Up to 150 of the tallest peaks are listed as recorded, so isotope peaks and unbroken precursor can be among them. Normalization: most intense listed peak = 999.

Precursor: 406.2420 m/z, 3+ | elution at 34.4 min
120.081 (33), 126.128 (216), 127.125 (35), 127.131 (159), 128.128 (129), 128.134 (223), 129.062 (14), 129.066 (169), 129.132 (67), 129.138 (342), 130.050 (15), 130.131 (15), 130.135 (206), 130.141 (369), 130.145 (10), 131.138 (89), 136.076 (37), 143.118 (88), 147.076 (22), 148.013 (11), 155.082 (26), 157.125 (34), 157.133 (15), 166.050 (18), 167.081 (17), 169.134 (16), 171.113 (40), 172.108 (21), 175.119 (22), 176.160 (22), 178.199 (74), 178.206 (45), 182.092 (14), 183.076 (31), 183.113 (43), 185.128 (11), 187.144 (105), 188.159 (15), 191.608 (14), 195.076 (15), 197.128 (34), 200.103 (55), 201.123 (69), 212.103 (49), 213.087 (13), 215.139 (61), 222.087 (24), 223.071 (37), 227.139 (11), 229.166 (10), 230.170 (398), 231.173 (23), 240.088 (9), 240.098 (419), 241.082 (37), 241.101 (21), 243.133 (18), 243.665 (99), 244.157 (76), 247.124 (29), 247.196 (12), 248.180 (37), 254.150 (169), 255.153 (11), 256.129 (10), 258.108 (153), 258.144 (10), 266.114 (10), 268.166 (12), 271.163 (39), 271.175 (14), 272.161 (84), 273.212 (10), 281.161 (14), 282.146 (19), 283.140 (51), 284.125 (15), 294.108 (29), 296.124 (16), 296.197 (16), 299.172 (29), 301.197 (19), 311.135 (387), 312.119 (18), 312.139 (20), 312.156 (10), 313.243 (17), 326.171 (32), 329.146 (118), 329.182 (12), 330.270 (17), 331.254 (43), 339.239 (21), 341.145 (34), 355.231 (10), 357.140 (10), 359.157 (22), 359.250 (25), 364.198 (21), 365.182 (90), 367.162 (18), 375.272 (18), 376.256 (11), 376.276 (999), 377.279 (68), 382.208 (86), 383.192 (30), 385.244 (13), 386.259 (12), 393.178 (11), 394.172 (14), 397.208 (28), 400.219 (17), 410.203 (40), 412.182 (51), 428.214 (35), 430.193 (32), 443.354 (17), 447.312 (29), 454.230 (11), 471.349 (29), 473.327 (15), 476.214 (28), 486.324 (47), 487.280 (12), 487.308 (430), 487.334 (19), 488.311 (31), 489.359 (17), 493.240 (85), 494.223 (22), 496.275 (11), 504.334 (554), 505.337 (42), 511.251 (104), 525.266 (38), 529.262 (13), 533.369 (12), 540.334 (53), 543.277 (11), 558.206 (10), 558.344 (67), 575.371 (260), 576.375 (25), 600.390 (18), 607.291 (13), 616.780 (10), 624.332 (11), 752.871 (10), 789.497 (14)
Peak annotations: {"376.276": "y1+ +K(+229.16)", "504.334": "y2+ +Q", "575.371": "y3+ +A", "789.497": "y5+ +TL", "258.108": "b2+ +EQ", "329.146": "b3+ +A", "428.214": "b4+ +V", "529.262": "b5+ +T", "359.250": "y1-NH3+", "486.324": "y2-H2O+", "487.308": "y2-NH3+", "244.157": "y2-NH3++", "558.344": "y3-NH3+", "240.098": "b2-H2O+", "241.082": "b2-NH3+", "311.135": "b3-H2O+", "312.119": "b3-NH3+", "410.203": "b4-H2O+", "511.251": "b5-H2O+", "624.332": "b6-H2O+", "400.219": "a4+", "143.118": "internal AV-CO", "157.133": "internal LA-CO", "171.113": "internal AV", "172.108": "internal QA-CO", "183.113": "internal VT-H2O", "185.128": "internal LA", "187.144": "internal TL-CO", "197.128": "internal TL-H2O", "200.103": "internal QA", "201.123": "internal VT", "215.139": "internal TL", "254.150": "internal AVT-H2O", "272.161": "internal AVT", "299.172": "internal QAV", "385.244": "internal AVTL", "230.170": "intact tag", "126.128": "tag reporter", "127.125": "tag reporter", "127.131": "tag reporter", "128.128": "tag reporter", "128.134": "tag reporter", "129.132": "tag reporter", "129.138": "tag reporter", "130.131": "tag reporter", "130.135": "tag reporter", "130.141": "tag reporter", "130.145": "tag reporter", "131.138": "tag reporter", "231.173": "intact tag M+1", "241.101": "b2-H2O+ M+1", "255.153": "internal AVT-H2O M+1", "312.139": "b3-H2O+ M+1", "377.279": "y1+ M+1", "488.311": "y2-NH3+ M+1", "505.337": "y2+ M+1", "576.375": "y3+ M+1"}
Candidates:
  EQAVTLAQK(+229.16): very high, 99%
PTMs: a TMT 6/10/11-plex tag on K9 | Precursor mass error: +1.3 ppm | Matched intensity: 75% | Neutral mass: 1215.704 Da | Order not shown by the fragments: E1-Q2

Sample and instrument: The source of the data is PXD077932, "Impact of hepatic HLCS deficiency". Sample from Mus musculus. The digesting enzyme was trypsin. Fragmentation was carried out by HCD, with Orbitrap Fusion Lumos as the instrument.